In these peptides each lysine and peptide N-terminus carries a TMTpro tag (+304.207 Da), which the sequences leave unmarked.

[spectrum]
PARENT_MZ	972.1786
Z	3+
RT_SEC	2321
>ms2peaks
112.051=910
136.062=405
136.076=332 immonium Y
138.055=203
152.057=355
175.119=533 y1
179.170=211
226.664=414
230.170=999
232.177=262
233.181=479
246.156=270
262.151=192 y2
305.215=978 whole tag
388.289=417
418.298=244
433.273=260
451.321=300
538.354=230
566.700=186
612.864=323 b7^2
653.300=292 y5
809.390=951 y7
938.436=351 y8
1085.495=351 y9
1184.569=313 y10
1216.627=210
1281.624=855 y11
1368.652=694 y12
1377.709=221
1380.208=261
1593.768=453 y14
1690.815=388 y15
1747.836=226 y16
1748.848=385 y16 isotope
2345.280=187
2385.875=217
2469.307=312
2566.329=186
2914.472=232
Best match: GQSTGKGPPQSPVFEGVYNNSR (98%)
Molecular formula: C115[13C]14H202N32[15N]4O40 | Monoisotopic mass: 2913.5230 Da | Precursor error: -3.1 ppm | Backbone bonds with an ion: 12 of 21 | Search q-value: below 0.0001 | Protein: Ataxin-2-like protein (ATXN2L, Q8WWM7) | Species: Homo sapiens | Stretches of unproven order: G1-K6, P9-Q10, G16-V17, Y18-N20

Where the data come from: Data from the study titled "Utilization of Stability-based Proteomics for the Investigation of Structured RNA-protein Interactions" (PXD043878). The analysed material came from Homo sapiens. The sample: strain: LNCaP; material: nuclear lysate. The sample was digested using trypsin. Instrument: Orbitrap Exploris 480 (fragmentation by HCD).